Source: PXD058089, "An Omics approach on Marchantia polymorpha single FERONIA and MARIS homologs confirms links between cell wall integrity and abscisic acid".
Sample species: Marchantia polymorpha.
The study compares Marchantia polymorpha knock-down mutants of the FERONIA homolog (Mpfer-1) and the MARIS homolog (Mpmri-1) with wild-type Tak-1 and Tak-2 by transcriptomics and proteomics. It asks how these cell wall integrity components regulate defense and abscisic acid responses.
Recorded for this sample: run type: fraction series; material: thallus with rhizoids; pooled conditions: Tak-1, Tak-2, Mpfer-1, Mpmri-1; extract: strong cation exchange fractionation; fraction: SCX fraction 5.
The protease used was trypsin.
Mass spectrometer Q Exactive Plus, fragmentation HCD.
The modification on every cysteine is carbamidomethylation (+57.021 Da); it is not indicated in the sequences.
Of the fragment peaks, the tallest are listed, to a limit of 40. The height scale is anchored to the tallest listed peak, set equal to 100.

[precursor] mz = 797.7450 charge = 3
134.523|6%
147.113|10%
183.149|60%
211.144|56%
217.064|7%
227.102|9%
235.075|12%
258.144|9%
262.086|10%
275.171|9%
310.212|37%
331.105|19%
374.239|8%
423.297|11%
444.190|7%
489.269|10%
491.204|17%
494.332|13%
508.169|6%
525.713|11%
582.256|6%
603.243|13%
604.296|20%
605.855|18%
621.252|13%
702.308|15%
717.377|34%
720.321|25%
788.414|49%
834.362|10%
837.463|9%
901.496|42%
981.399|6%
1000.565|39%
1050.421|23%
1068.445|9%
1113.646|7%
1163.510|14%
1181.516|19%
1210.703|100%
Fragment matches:
  147.11 y1
  275.17 y2
  374.24 y3
  489.27 y4
  604.30 y5
  717.38 y6
  788.41 y7
  901.50 y8
  1000.57 y9
  1113.65 y10
  1210.70 y11
  605.86 y11++
  235.08 b2
  508.17 b5
  621.25 b6
  720.32 b7
  834.36 b8
  981.40 b9
  1181.52 b11
  258.14 y2-NH3
  217.06 b2-H2O
  603.24 b6-H2O
  702.31 b7-H2O
  1050.42 b10-H2O
  1163.51 b11-H2O
  183.15 int(IP-CO)
  211.14 int(IP)
  262.09 int(NM[Oxidation])
  310.21 int(PIV)
  423.30 int(IPIV)
  494.33 int(PIVLA)
Peptide: SM[Oxidation]DGTLVNM[Oxidation]SIPIVLAIDDVQK - 99%
Chemical formula: C102H175N25O36S2
Monoisotopic mass: 2390.2073 Da
Share of listed intensity explained: 88%
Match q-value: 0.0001
From protein: sulfate adenylyltransferase (AXG93_2767s1070, A0A176VUX1)
Location: 158-179
Measured neutral mass: 2390.213 Da
Residues the ladder does not order: S1-M2, D3-T5, S10-I11